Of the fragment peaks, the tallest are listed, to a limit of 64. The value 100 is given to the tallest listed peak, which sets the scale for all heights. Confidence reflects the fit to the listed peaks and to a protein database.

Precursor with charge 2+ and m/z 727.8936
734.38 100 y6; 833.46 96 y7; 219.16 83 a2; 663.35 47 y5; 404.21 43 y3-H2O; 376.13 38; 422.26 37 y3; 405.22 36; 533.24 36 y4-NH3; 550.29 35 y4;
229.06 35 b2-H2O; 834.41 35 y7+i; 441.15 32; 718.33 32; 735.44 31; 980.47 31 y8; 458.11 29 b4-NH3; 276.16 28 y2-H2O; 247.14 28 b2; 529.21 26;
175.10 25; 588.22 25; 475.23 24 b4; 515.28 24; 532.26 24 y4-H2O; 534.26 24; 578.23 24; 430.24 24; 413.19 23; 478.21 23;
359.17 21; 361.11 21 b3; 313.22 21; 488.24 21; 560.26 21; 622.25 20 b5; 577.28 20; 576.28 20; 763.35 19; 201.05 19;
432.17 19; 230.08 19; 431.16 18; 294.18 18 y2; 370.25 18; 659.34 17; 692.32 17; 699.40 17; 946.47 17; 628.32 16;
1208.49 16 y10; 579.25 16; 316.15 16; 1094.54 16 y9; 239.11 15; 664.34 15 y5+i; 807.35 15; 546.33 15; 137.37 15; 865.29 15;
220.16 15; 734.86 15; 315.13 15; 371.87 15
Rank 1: FVNNFVALQQFK 99%
PTMs: none
Elemental formula: C70H103N17O17
Calculated mass: 1453.7718 Da
Backbone bonds with an ion: 9 of 11
Species: Trichodesmium erythraeum
Neutral mass: 1453.773 Da

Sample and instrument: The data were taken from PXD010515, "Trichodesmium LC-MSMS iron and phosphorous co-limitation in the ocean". The sample was taken from Trichodesmium erythraeum IMS101. Sample conditions: strain: IMS101. The protein sample was treated with trypsin for digestion. The spectra were recorded on Orbitrap Fusion. Low-resolution MS/MS; allow 0.5 m/z on fragment masses.